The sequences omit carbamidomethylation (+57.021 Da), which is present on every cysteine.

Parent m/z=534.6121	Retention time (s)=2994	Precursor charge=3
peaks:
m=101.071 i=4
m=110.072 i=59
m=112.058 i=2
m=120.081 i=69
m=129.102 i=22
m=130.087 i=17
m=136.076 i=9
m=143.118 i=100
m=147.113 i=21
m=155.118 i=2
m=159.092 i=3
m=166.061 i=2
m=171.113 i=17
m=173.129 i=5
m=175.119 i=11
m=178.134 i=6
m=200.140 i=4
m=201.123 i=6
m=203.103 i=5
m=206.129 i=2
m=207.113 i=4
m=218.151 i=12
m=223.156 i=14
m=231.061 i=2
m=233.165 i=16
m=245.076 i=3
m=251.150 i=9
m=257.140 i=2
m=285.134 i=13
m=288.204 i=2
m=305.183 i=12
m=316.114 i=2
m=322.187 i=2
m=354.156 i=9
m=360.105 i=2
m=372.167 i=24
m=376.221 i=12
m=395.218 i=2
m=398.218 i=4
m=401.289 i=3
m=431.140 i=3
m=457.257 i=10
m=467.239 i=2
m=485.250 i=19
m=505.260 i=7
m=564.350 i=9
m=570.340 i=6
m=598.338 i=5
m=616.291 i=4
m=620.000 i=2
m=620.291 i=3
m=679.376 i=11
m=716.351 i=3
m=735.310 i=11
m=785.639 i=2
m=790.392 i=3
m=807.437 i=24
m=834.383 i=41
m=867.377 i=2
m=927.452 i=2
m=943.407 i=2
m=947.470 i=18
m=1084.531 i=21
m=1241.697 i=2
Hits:
1. GLLSFHIVDDEASAK (confidence 0.99)
Mods: none
Calculated monoisotopic mass: 1600.8097 Da
Mass error: +3.0 ppm
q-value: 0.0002
From protein: Protein translocase subunit SecD (secD, S5ZWP1)
Order not fixed by the main ion series: G1-L2, L3-S4
Peak identities:
m/z 110.072: immonium H
m/z 120.081: immonium F
m/z 129.102: y_1-18
m/z 130.087: y_1-17
m/z 143.118: a_2
m/z 147.113: y_1
m/z 171.113: b_2
m/z 200.140: y_2-18
m/z 201.123: y_2-17
m/z 218.151: y_2
m/z 223.156: int. HI-28
m/z 231.061: int. DD
m/z 245.076: int. DE
m/z 251.150: int. HI
m/z 257.140: int. FH-28
m/z 285.134: int. FH
m/z 305.183: y_3
m/z 316.114: int. DEA
m/z 354.156: int. SFH-18
m/z 360.105: int. DDE
m/z 372.167: int. SFH
m/z 376.221: y_4
m/z 398.218: int. FHI
m/z 431.140: int. DDEA
m/z 485.250: int. LSFH
m/z 505.260: y_5
m/z 616.291: y_11^2+
m/z 620.291: y_6
m/z 716.351: y_13^2+
m/z 735.310: y_7
m/z 834.383: y_8
m/z 947.470: y_9
m/z 1084.531: y_10

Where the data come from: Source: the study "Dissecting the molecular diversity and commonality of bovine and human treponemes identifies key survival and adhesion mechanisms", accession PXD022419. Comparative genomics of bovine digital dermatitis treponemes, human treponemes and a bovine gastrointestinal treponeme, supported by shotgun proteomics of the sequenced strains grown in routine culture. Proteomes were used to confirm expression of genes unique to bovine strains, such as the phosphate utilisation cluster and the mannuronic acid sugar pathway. Sample conditions: organism: Treponema pedis; material: cell pellet. Proteins were subjected to digestion with trypsin. Instrument = Q Exactive.